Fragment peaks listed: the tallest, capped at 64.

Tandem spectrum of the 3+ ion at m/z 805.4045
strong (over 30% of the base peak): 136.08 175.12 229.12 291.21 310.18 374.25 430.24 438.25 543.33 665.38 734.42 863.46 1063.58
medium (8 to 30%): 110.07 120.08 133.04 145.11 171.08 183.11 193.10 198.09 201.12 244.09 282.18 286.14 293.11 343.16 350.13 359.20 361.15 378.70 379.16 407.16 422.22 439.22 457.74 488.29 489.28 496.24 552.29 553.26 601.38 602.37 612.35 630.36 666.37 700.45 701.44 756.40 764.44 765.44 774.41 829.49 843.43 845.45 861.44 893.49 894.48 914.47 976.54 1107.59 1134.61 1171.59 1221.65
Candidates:
  (itraq4)-DVALSSGSAC(cam)TSASLEPSYVLR 0.99
Theoretical neutral mass: 2413.1917 Da
Error: -0.0 ppm
Observed mass: 2413.192 Da
Residues the ladder does not order: D1-V2, S6-G7, A9-T11, P17-L21
Assignments:
175.12,y1+
734.42,y6+
863.46,y7+
976.54,y8+
1063.58,y9+
1134.61,y10+
1221.65,y11+
359.20,b2+
430.24,b3+
543.33,b4+
630.36,b5+
774.41,b7+
861.44,b8+
845.45,y7-H2O+
612.35,b5-H2O+
756.40,b7-H2O+
843.43,b8-H2O+
914.47,b9-H2O+
183.11,internal LS-H2O
201.12,internal LS
133.04,imm(C(cam))
136.08,imm(Y)
145.11,intact tag

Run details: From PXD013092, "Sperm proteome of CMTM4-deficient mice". Sample: Mus musculus. Conditions of this sample: material: sperm; itraq mix: Cmtm4 knockout and wild type. Proteins were cut into peptides with trypsin. What were the spectra measured on? Q Exactive.